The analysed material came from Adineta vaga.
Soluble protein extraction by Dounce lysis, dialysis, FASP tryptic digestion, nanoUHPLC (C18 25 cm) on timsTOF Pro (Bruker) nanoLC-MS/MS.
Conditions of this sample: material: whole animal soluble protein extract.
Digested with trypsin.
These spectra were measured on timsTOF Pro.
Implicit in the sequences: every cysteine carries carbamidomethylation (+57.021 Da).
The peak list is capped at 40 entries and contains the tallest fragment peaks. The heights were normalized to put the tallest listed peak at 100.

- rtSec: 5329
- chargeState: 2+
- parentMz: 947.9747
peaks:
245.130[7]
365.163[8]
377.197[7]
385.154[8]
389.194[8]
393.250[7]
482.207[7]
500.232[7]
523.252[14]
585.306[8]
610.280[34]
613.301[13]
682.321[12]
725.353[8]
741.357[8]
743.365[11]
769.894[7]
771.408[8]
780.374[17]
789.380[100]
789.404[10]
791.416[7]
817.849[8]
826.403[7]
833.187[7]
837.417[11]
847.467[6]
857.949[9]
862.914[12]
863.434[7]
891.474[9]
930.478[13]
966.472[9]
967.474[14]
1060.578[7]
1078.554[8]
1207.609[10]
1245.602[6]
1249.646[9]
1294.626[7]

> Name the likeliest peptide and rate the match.
* IGFPWSEIQNISFNDK - secure, 99%

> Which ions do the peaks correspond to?
  789.380 y13^2+
  610.280 y5
  780.374 y13-H2O^2+
  523.252 y4
  930.478 b8
  613.301 int PWSEI
  862.914 y14^2+
  837.417 y7
  1207.609 y10
  741.357 int PWSEIQ
  1078.554 y9
  245.130 int FP
  1294.626 y11

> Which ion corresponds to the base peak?
The signal at m/z 789.380 corresponds to y13^2+, namely the last 13 residues (PWSEIQNISFNDK), charge 2+.